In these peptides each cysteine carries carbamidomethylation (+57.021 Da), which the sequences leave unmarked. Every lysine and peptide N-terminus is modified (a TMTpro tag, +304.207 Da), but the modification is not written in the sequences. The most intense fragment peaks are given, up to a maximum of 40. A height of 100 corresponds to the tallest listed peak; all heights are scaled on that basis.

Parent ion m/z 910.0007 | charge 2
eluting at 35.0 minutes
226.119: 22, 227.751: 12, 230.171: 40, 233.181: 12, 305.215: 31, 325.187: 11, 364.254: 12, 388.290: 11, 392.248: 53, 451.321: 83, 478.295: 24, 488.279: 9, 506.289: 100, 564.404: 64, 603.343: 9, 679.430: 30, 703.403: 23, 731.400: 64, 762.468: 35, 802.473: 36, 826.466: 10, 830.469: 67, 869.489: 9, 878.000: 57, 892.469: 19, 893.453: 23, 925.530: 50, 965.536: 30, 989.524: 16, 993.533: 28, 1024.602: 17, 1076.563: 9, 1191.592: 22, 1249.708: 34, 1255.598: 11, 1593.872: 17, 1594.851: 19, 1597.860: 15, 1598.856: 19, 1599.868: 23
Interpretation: SNPQVYM[Oxidation]DIK [almost certain, 99%]
Molecular formula: C68[13C]14H133N15[15N]4O24S; Theoretical neutral mass: 1817.9843 Da; Precursor error: +1.4 ppm; Matched intensity: 81%; Bonds covered: 9 of 9; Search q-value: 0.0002; Protein's organism: Homo sapiens; Measured neutral mass: 1817.987 Da
Matched peaks:
226.119: 22 <int(PQ)>, 227.751: 12 <?>, 230.171: 40 <?>, 233.181: 12 <?>, 305.215: 31 <whole tag>, 325.187: 11 <int(PQV)>, 364.254: 12 <a1>, 388.290: 11 <?>, 392.248: 53 <b1>, 451.321: 83 <y1>, 478.295: 24 <a2>, 488.279: 9 <b2-H2O>, 506.289: 100 <b2>, 564.404: 64 <y2>, 603.343: 9 <b3>, 679.430: 30 <y3>, 703.403: 23 <a4>, 731.400: 64 <b4>, 762.468: 35 <y4-CH4SO>, 802.473: 36 <a5>, 826.466: 10 <y4>, 830.469: 67 <b5>, 869.489: 9 <?>, 878.000: 57 <p-CH4SO 2+>, 892.469: 19 <?>, 893.453: 23 <?>, 925.530: 50 <y5-CH4SO>, 965.536: 30 <a6>, 989.524: 16 <y5>, 993.533: 28 <b6>, 1024.602: 17 <y6-CH4SO>, 1076.563: 9 <b7-CH4SO>, 1191.592: 22 <b8-CH4SO>, 1249.708: 34 <y8-CH4SO>, 1255.598: 11 <b8>, 1593.872: 17 <?>, 1594.851: 19 <?>, 1597.860: 15 <?>, 1598.856: 19 <?>, 1599.868: 23 <?>

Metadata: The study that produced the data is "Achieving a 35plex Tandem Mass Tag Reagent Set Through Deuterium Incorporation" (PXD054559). The sample was taken from Homo sapiens. Sample details: material: cells. The digesting enzyme was trypsin. Fragmentation type: HCD.